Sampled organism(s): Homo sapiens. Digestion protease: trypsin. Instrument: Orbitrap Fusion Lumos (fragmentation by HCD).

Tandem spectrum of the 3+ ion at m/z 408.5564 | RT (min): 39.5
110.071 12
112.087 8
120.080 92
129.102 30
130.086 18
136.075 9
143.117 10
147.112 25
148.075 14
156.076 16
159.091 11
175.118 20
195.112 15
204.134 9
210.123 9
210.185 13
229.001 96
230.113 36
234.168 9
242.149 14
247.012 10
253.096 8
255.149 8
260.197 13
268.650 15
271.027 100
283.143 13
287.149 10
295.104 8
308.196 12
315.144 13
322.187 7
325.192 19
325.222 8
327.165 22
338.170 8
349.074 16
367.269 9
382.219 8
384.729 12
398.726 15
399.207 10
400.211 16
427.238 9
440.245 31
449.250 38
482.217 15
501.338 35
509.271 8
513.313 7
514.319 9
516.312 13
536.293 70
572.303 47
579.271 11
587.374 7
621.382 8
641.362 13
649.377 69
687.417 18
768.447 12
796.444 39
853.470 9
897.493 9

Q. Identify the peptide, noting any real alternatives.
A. {"RHLEIFTPPGG": "very strong"}

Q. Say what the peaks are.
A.
immonium H	110.07
immonium R-NH3	112.09
immonium F	120.08
y3+	230.11
b4++	268.65
b5++	325.19
y4+	327.17
b6++	398.73
b7-H2O++	440.25
b7++	449.25
b4+	536.29
a5+	621.38
b5+	649.38
a6+	768.45
b6+	796.44
b7+	897.49

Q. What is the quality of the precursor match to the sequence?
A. Against the calculated m/z of 408.5559, the error is +1.2 ppm.

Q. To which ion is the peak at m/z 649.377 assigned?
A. m/z 649.377, ion b5+, the first 5 residues (RHLEI), charge 1+.